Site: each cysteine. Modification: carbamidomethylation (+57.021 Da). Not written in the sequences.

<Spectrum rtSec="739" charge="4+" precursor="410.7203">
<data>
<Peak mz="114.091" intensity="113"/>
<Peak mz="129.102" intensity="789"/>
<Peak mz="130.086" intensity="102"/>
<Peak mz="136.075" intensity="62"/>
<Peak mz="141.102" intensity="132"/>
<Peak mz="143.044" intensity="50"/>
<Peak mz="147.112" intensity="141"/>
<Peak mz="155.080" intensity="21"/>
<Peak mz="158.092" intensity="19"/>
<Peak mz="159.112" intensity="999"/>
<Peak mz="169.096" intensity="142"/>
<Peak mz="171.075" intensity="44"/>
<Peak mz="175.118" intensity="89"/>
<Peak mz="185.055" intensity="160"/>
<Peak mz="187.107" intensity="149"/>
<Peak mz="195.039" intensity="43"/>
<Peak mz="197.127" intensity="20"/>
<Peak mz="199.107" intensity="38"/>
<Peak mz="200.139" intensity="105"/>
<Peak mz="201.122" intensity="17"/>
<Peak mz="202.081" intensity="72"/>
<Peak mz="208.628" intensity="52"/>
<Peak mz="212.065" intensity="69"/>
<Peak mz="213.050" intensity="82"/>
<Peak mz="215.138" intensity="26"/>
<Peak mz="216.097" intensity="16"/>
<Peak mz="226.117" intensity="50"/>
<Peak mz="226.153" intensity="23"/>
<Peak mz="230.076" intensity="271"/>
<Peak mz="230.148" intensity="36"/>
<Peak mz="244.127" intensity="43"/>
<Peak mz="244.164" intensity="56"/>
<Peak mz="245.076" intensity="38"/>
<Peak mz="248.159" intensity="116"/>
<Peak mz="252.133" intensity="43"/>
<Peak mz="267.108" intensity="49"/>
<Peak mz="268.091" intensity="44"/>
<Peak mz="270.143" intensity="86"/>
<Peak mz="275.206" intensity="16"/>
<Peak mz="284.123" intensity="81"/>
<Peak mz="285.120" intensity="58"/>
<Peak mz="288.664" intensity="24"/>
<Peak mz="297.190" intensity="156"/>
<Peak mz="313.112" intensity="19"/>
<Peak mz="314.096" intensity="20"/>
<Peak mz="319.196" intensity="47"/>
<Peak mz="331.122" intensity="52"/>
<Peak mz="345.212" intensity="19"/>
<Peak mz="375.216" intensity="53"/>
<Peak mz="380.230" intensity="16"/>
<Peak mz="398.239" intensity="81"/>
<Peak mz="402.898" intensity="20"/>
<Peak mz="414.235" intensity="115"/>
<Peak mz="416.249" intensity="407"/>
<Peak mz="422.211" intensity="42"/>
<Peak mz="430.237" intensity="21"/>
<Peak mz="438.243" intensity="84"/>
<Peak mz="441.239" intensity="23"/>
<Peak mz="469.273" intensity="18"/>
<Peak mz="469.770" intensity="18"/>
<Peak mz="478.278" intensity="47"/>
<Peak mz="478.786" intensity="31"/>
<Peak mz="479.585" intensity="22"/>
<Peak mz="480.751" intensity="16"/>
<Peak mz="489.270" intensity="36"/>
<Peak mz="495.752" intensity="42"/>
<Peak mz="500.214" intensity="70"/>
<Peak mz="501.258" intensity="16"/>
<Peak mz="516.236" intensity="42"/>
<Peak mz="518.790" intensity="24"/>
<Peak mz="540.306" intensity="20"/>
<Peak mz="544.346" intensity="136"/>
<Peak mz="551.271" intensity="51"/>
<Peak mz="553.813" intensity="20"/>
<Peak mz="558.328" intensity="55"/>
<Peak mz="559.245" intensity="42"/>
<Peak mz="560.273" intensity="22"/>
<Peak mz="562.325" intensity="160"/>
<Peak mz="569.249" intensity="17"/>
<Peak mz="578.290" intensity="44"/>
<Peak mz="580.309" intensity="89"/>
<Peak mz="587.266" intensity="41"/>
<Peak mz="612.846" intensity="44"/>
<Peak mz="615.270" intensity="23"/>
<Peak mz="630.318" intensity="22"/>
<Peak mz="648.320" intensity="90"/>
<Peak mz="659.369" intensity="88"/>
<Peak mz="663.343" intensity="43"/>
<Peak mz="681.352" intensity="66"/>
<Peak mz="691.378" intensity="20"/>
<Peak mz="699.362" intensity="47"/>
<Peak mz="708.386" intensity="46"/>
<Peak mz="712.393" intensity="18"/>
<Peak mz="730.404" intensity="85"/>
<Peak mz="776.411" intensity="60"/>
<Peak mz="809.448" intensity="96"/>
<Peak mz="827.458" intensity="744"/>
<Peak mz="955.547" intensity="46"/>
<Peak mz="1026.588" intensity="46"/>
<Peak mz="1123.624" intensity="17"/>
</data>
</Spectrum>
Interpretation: SVDNTPAKPADKPATK 99%
Modifications: none; Matched intensity: 70%; Protein: LRRC16 (MEDL_34273, A0A8S3SGV3); Neutral mass: 1638.852 Da; Stretches of unproven order: S1-V2, D3-N4
Annotated peaks:
y1+ 147.112
y2+ 248.159
y3+ 319.196
y4+ 416.249
y4++ 208.628
y5+ 544.346
y6+ 659.369
y7+ 730.404
y8+ 827.458
y8++ 414.235
y9+ 955.547
y9++ 478.278
y10+ 1026.588
y11++ 562.325
y11+++ 375.216
y12++ 612.846
b2+ 187.107
y1-H2O+ 129.102
y1-NH3+ 130.086
y2-H2O+ 230.148
y4-H2O+ 398.239
y7-H2O+ 712.393
y8-H2O+ 809.448
y9-H2O++ 469.273
y9-NH3++ 469.770
y11-NH3++ 553.813
b2-H2O+ 169.096
b3-H2O+ 284.123
a2+ 159.112
internal TP 199.107
internal AK 200.139
internal DN-CO 202.081
internal NT 216.097
internal KP 226.153
internal DN 230.076
internal DK 244.127
internal TPA-H2O 252.133
internal TPA 270.143
internal PAK 297.190
internal DNT-H2O 313.112
internal DNT 331.122
internal PAKPAD 580.309

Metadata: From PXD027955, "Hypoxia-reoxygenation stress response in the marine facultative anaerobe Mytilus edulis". Taxonomy: Mytilus edulis. Protein digestion was performed with trypsin. MS/MS acquired on Q Exactive.